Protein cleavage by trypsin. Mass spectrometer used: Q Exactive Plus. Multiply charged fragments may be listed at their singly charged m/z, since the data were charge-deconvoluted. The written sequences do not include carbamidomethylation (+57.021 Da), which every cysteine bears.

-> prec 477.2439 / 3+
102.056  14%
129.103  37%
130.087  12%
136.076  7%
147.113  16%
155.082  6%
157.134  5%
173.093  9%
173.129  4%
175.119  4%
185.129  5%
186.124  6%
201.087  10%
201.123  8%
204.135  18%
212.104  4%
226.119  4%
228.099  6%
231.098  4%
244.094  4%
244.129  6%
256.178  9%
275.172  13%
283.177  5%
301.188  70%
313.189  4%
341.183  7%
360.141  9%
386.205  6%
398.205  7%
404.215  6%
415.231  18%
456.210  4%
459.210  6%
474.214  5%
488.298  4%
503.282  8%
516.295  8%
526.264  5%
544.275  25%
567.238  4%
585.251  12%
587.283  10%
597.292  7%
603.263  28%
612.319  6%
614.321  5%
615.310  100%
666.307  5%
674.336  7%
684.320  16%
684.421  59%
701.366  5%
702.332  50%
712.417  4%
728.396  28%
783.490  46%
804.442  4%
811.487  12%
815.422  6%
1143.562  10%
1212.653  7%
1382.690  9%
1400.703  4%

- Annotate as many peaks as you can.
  [(147.113, "y1"), (204.135, "y2"), (301.188, "y3"), (415.231, "y4"), (544.275, "y5"), (615.310, "y6"), (728.396, "y7"), (244.129, "b2"), (173.093, "b3 2+"), (603.263, "b5"), (702.332, "b6"), (815.422, "b7"), (129.103, "y1-H2O"), (130.087, "y1-NH3"), (186.124, "y2-H2O"), (283.177, "y3-H2O"), (398.205, "y4-NH3"), (526.264, "y5-H2O"), (226.119, "b2-H2O"), (456.210, "b4-H2O"), (585.251, "b5-H2O"), (684.320, "b6-H2O"), (674.336, "a6"), (155.082, "internal PG"), (157.134, "internal IA-CO"), (185.129, "internal IA"), (201.087, "internal AE"), (212.104, "internal NP"), (231.098, "internal TE"), (244.094, "internal EN"), (360.141, "internal TEE"), (459.210, "internal TEEV"), (102.056, "E immonium")]

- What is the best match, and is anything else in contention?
  DKTEEVIAENPGK
Estimated confidence: 0.99
Close rivals: nothing close

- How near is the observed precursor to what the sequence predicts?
  Theory gives m/z 477.2438; the error is then +0.2 ppm.

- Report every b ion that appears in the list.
  b2, b3, b5, b6 and b7.

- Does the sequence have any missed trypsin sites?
  The number of missed sites is 1: after K2.

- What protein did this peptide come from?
  6-phosphogluconate dehydrogenase, decarboxylating (DP202_25865, A0A330G227), residues 37 to 49 (shared; other genes: 4).